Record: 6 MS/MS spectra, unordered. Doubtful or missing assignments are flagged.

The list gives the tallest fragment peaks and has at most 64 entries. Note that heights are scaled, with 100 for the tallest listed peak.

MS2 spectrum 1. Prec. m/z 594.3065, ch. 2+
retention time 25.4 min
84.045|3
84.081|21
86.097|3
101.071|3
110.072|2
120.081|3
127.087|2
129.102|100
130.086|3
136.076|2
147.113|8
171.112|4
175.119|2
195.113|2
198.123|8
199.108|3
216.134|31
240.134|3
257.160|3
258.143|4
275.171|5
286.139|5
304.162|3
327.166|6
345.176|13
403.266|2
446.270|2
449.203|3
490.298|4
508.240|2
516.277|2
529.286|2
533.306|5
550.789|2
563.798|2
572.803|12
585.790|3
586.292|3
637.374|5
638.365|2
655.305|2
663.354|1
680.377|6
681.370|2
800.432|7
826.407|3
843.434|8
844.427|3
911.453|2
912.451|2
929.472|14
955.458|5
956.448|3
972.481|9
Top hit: SKEYFSK[Carbamyl]QK [90%]
Mass error: +0.2 ppm
Backbone bonds with an ion: 8 of 8
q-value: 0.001
Protein's organism: Homo sapiens
Precursor neutral mass: 1186.598 Da
Fragment matches:
84.045|3 (E-H2O immonium)
84.081|21 (K-NH3 immonium)
86.097|3 (?)
101.071|3 (Q immonium)
110.072|2 (?)
120.081|3 (F immonium)
127.087|2 (?)
129.102|100 (y1-H2O)
130.086|3 (y1-NH3)
136.076|2 (Y immonium)
147.113|8 (y1)
171.112|4 (?)
175.119|2 (?)
195.113|2 (?)
198.123|8 (b2-H2O)
199.108|3 (b2-NH3)
216.134|31 (b2)
240.134|3 (?)
257.160|3 (y2-H2O)
258.143|4 (y2-NH3)
275.171|5 (y2)
286.139|5 (?)
304.162|3 (?)
327.166|6 (b3-H2O)
345.176|13 (b3)
403.266|2 (?)
446.270|2 (y3)
449.203|3 (?)
490.298|4 (?)
508.240|2 (b4)
516.277|2 (y4-NH3)
529.286|2 (?)
533.306|5 (y4)
550.789|2 (y8²⁺)
563.798|2 (?)
572.803|12 (?)
585.790|3 (parent-NH3²⁺)
586.292|3 (parent-NH3²⁺ iso1)
637.374|5 (?)
638.365|2 (?)
655.305|2 (b5)
663.354|1 (?)
680.377|6 (y5)
681.370|2 (?)
800.432|7 (?)
826.407|3 (y6-NH3)
843.434|8 (y6)
844.427|3 (?)
911.453|2 (?)
912.451|2 (?)
929.472|14 (?)
955.458|5 (y7-NH3)
956.448|3 (?)
972.481|9 (y7)

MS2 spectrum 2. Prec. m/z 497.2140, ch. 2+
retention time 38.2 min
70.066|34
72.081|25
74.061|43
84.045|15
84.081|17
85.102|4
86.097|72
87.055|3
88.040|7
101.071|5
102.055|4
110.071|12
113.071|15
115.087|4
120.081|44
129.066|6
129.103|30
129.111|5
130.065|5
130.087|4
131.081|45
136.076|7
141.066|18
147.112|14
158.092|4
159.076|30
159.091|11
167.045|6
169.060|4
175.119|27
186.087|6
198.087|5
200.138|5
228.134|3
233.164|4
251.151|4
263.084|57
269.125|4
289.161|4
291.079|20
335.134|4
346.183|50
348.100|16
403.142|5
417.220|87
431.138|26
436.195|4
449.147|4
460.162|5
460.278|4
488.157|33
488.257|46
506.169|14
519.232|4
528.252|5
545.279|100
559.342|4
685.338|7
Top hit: C[Pyro-carbamidomethyl]FGTGAAGNR [75%]; else something else [25%]
Precursor neutral mass: 992.413 Da
Fragment matches:
70.066|34 (?)
72.081|25 (?)
74.061|43 (T immonium)
84.045|15 (?)
84.081|17 (?)
85.102|4 (?)
86.097|72 (?)
87.055|3 (N immonium)
88.040|7 (?)
101.071|5 (int GA-CO)
102.055|4 (?)
110.071|12 (?)
113.071|15 (?)
115.087|4 (?)
120.081|44 (F immonium)
129.066|6 (int GA)
129.103|30 (?)
129.111|5 (?)
130.065|5 (?)
130.087|4 (?)
131.081|45 (int GT-CO)
136.076|7 (?)
141.066|18 (int GT-H2O)
147.112|14 (?)
158.092|4 (y1-NH3)
159.076|30 (int GT)
159.091|11 (?)
167.045|6 (?)
169.060|4 (?)
175.119|27 (y1)
186.087|6 (?)
198.087|5 (?)
200.138|5 (?)
228.134|3 (?)
233.164|4 (?)
251.151|4 (?)
263.084|57 (a2)
269.125|4 (?)
289.161|4 (y2)
291.079|20 (b2)
335.134|4 (?)
346.183|50 (y3)
348.100|16 (b3)
403.142|5 (?)
417.220|87 (y4)
431.138|26 (b4-H2O)
436.195|4 (?)
449.147|4 (b4)
460.162|5 (?)
460.278|4 (?)
488.157|33 (b5-H2O)
488.257|46 (y5)
506.169|14 (b5)
519.232|4 (?)
528.252|5 (y6-NH3)
545.279|100 (y6)
559.342|4 (?)
685.338|7 (y8-H2O)

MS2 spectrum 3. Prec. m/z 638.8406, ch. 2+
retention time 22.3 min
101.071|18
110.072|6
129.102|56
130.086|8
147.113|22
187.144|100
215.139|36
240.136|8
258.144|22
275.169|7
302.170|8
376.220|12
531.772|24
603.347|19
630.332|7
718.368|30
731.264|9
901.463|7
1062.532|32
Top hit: TLSEKN[Deamidated]NITQK [95%]
Mass error: -0.3 ppm
Backbone bonds with an ion: 7 of 10
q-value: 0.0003
Protein's organism: Homo sapiens
Precursor neutral mass: 1275.667 Da
Fragment matches:
101.071|18 (Q immonium)
110.072|6 (?)
129.102|56 (y1-H2O)
130.086|8 (y1-NH3)
147.113|22 (y1)
187.144|100 (a2)
215.139|36 (b2)
240.136|8 (?)
258.144|22 (y2-NH3)
275.169|7 (y2)
302.170|8 (b3)
376.220|12 (y3)
531.772|24 (y9²⁺)
603.347|19 (y5)
630.332|7 (parent-NH3²⁺)
718.368|30 (y6)
731.264|9 (?)
901.463|7 (b8)
1062.532|32 (y9)

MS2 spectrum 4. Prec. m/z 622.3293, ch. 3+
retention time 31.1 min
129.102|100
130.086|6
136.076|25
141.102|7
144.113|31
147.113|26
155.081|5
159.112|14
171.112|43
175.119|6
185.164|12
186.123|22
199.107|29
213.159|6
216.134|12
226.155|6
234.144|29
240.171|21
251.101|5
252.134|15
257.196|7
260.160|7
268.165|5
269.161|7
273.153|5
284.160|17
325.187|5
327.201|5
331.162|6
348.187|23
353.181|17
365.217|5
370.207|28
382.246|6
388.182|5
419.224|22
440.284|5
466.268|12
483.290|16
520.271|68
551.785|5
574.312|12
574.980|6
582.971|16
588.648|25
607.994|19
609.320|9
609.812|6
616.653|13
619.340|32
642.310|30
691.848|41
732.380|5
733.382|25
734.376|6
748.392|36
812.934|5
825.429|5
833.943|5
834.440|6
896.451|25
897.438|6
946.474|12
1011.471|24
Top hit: TPK[Carbamyl]IVSGKDYNVTANSK [90%]
Mass error: -1.6 ppm
Backbone bonds with an ion: 14 of 16
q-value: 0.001
Protein's organism: Homo sapiens
Precursor neutral mass: 1863.966 Da
Fragment matches:
129.102|100 (y1-H2O)
130.086|6 (y1-NH3)
136.076|25 (Y immonium)
141.102|7 (?)
144.113|31 (?)
147.113|26 (y1)
155.081|5 (?)
159.112|14 (?)
171.112|43 (a2)
175.119|6 (?)
185.164|12 (int IV-CO)
186.123|22 (int GK)
199.107|29 (b2)
213.159|6 (int IV)
216.134|12 (y2-H2O)
226.155|6 (?)
234.144|29 (y2)
240.171|21 (?)
251.101|5 (?)
252.134|15 (?)
257.196|7 (?)
260.160|7 (?)
268.165|5 (?)
269.161|7 (int PK[Carbamyl])
273.153|5 (int SGK)
284.160|17 (?)
325.187|5 (?)
327.201|5 (?)
331.162|6 (y3-NH3)
348.187|23 (y3)
353.181|17 (b3-NH3)
365.217|5 (?)
370.207|28 (b3)
382.246|6 (int PK[Carbamyl]I)
388.182|5 (int SGKD)
419.224|22 (y4)
440.284|5 (?)
466.268|12 (b4-NH3)
483.290|16 (b4)
520.271|68 (y5)
551.785|5 (?)
574.312|12 (?)
574.980|6 (?)
582.971|16 (?)
588.648|25 (y16³⁺)
607.994|19 (?)
609.320|9 (?)
609.812|6 (?)
616.653|13 (parent-NH3³⁺)
619.340|32 (y6)
642.310|30 (y12²⁺)
691.848|41 (y13²⁺)
732.380|5 (?)
733.382|25 (y7)
734.376|6 (?)
748.392|36 (y14²⁺)
812.934|5 (?)
825.429|5 (y15-NH3²⁺)
833.943|5 (y15²⁺)
834.440|6 (y15²⁺ iso1)
896.451|25 (y8)
897.438|6 (?)
946.474|12 (?)
1011.471|24 (y9)

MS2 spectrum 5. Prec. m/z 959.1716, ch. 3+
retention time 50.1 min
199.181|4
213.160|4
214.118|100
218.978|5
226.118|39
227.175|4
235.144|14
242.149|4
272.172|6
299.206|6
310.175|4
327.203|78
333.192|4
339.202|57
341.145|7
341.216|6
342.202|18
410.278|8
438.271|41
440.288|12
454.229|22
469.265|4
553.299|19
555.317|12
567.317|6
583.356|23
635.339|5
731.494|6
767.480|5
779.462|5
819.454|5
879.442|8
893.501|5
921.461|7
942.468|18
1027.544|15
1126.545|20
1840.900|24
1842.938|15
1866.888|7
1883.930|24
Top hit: NVLLDPQLVPGGGASEMAVAHALTEK[Carbamyl]SK [35%]; else something else [65%]
Precursor neutral mass: 2874.493 Da
Fragment matches:
199.181|4 (int LL-CO)
213.160|4 (int VL)
214.118|100 (b2)
218.978|5 (?)
226.118|39 (int PQ)
227.175|4 (int LL)
235.144|14 (?)
242.149|4 (int QL)
272.172|6 (?)
299.206|6 (a3)
310.175|4 (b3-NH3)
327.203|78 (b3)
333.192|4 (?)
339.202|57 (int PQL)
341.145|7 (int DPQ)
341.216|6 (int QLV)
342.202|18 (int LLD)
410.278|8 (?)
438.271|41 (int PQLV)
440.288|12 (b4)
454.229|22 (int LDPQ)
469.265|4 (?)
553.299|19 (?)
555.317|12 (b5)
567.317|6 (?)
583.356|23 (?)
635.339|5 (y5)
731.494|6 (?)
767.480|5 (?)
779.462|5 (?)
819.454|5 (y7)
879.442|8 (?)
893.501|5 (b8)
921.461|7 (?)
942.468|18 (y19²⁺)
1027.544|15 (y9)
1126.545|20 (?)
1840.900|24 (?)
1842.938|15 (?)
1866.888|7 (y19-NH3)
1883.930|24 (y19)

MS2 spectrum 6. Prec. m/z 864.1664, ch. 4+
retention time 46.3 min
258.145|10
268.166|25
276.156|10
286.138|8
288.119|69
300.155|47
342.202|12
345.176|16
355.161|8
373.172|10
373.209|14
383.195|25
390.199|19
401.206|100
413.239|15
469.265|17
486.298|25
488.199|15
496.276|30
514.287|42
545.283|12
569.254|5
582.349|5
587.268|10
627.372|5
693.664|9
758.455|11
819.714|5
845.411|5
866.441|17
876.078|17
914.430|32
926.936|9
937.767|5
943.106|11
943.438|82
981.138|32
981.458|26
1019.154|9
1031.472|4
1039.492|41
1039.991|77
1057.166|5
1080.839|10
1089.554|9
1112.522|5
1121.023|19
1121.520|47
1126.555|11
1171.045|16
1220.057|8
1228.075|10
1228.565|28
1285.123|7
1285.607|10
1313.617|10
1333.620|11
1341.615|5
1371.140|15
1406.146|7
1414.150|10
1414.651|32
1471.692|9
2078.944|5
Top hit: ITADLLSNGIDVYPQ[Deamidated]KEFDEDSEDRLVNEK [80%]; else ITADLLSN[Deamidated]GIDVYPQKEFDEDSEDRLVNEK [10%]
Protein's organism: Homo sapiens
Precursor neutral mass: 3452.636 Da
Fragment matches, taking the likeliest candidate:
258.145|10 (y2-H2O)
268.166|25 (b3-H2O)
276.156|10 (y2)
286.138|8 (?)
288.119|69 (int TAD)
300.155|47 (int ADL)
342.202|12 (int DLL)
345.176|16 (?)
355.161|8 (?)
373.172|10 (y3-NH3)
373.209|14 (a4)
383.195|25 (b4-H2O)
390.199|19 (y3)
401.206|100 (b4)
413.239|15 (int ADLL)
469.265|17 (?)
486.298|25 (a5)
488.199|15 (?)
496.276|30 (b5-H2O)
514.287|42 (b5)
545.283|12 (y9²⁺)
569.254|5 (?)
582.349|5 (?)
587.268|10 (?)
627.372|5 (b6)
693.664|9 (y17³⁺)
758.455|11 (y6)
819.714|5 (?)
845.411|5 (?)
866.441|17 (?)
876.078|17 (y22³⁺)
914.430|32 (?)
926.936|9 (y15²⁺)
937.767|5 (?)
943.106|11 (y24³⁺)
943.438|82 (?)
981.138|32 (?)
981.458|26 (?)
1019.154|9 (?)
1031.472|4 (y17-NH3²⁺)
1039.492|41 (?)
1039.991|77 (y17²⁺)
1057.166|5 (?)
1080.839|10 (?)
1089.554|9 (y9)
1112.522|5 (y18-H2O²⁺)
1121.023|19 (?)
1121.520|47 (y18²⁺)
1126.555|11 (?)
1171.045|16 (y19²⁺)
1220.057|8 (y20-NH3²⁺)
1228.075|10 (?)
1228.565|28 (y20²⁺)
1285.123|7 (y21²⁺)
1285.607|10 (?)
1313.617|10 (y22²⁺)
1333.620|11 (y11)
1341.615|5 (?)
1371.140|15 (?)
1406.146|7 (?)
1414.150|10 (y24²⁺)
1414.651|32 (y24²⁺ iso1)
1471.692|9 (?)
2078.944|5 (y17)

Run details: The material is from Homo sapiens. Recorded for this sample: strain: M9-ENL1; material: cell lysate; extract: neutravidin pull-down with biotinylated micheliolide probe. The proteins underwent trypsin digestion. Acquired on Q Exactive Plus with HCD.